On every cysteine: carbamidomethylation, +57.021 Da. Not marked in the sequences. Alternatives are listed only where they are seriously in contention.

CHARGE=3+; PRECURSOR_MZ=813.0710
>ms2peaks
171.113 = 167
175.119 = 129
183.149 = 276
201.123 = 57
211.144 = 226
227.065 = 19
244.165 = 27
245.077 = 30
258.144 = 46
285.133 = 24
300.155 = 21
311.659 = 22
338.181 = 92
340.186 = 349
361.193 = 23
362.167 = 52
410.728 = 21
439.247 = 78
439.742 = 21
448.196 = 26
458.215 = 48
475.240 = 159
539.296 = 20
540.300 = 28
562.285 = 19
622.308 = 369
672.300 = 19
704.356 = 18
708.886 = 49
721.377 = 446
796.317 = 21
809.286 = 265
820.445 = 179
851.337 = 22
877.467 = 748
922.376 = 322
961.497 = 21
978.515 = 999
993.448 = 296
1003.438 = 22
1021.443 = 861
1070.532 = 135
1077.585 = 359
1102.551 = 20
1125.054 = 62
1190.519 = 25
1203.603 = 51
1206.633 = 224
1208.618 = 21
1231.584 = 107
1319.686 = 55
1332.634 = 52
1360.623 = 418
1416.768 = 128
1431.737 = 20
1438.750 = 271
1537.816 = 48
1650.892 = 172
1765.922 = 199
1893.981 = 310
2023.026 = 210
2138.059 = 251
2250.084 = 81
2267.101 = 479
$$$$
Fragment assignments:
ion	m/z
y1 +R	175.12
y2 +Y	338.18
y3 +H	475.24
y4 +F	622.31
y4++	311.66
y5 +V	721.38
y5++	361.19
y6 +V	820.45
y6++	410.73
y7 +G	877.47
y8 +T	978.52
y9 +V	1077.59
y9++	539.30
y10 +E	1206.63
y12 +PL	1416.77
y12++	708.89
y15 +D[Cation:Na]LV	1765.92
y16 +Q	1893.98
y17 +E	2023.03
y18 +D	2138.06
y19 +E	2267.10
b2 +GI	171.11
b3 +E	300.16
b7	809.29
b8 +L	922.38
b9 +V	1021.44
b11 +PL	1231.58
b12 +E	1360.62
y3-NH3	458.22
y5-NH3	704.36
y8-NH3	961.50
y19-NH3	2250.08
y19-H2O++	1125.05
b9-H2O	1003.44
a9	993.45
a12	1332.63
PL-CO internal	183.15
VT internal	201.12
PL internal	211.14
ED-H2O internal	227.07
ED internal	245.08
VTG internal	258.14
FH internal	285.13
PLE internal	340.19
FHY internal	448.20
PLEVT internal	540.30
Interpretation: GIEDEQDLVPLEVTGVVFHYR + a sodium ion in place of a proton (+21.982 Da) (site open)
How sure: fairly high
Organism: Homo sapiens | Neutral mass: 2436.191 Da

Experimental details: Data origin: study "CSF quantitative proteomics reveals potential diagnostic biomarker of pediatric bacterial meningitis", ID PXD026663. The sample was sourced from Homo sapiens. Peptides were produced with trypsin as the protease. Spectra from Q Exactive. Note that fragments of known charge are reported as if singly charged.